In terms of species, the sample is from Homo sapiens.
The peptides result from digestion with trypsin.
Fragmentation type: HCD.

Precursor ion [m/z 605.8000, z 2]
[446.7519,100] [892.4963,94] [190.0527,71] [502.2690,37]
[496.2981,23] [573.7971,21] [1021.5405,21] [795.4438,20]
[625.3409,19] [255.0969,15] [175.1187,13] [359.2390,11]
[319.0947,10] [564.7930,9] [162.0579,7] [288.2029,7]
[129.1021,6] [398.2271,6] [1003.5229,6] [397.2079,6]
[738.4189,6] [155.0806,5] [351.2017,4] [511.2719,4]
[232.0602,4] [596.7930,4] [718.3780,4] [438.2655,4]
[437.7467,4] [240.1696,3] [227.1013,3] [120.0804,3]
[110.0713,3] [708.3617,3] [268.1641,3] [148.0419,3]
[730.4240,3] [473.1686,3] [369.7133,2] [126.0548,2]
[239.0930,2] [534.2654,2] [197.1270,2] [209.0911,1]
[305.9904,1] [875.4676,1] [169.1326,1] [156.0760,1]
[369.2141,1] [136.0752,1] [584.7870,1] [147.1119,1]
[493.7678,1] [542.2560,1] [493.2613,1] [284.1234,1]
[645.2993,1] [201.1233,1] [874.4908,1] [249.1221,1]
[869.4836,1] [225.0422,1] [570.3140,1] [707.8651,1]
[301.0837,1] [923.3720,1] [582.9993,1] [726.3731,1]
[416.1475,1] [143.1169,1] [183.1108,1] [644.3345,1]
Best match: [+42.0106]-M[+15.9949]EPGLEHALR - 99%
Modified residues: acetylation on the N-terminus and oxidation on M1 | Elemental formula: C51H83N15O17S | Calculated mass: 1209.5812 Da | Bond coverage: 9 of 9 | Protein: 5'-AMP-activated protein kinase subunit gamma-3 (PRKAG3, Q9UGI9) | Organism: Homo sapiens
Peak assignments: y(8)++ at 446.7519, y(8) at 892.4963, b(1) at 190.0527, y(9)-H2O++ at 502.2690, y(4) at 496.2981, parent-CH4SO++ at 573.7971, y(9) at 1021.5405, y(7) at 795.4438, y(5) at 625.3409, b(2)-CH4SO at 255.0969, y(1) at 175.1187, y(3) at 359.2390, b(2) at 319.0947, a(1) at 162.0579, y(2) at 288.2029, y(7)++ at 398.2271, y(9)-H2O at 1003.5229, internal EPGL at 397.2079, y(6) at 738.4189, internal PG at 155.0806, y(9)++ at 511.2719, parent-H2O++ at 596.7930, y(8)-H2O++ at 437.7467, internal EP at 227.1013, H immonium at 110.0713, internal PGL at 268.1641, b(4) at 473.1686, y(6)++ at 369.7133, internal PGLEH at 534.2654, internal EP-H2O at 209.0911, y(8)-NH3 at 875.4676, internal EPG at 284.1234, y(8)-H2O at 874.4908, b(2)-H2O at 301.0837, b(3) at 416.1475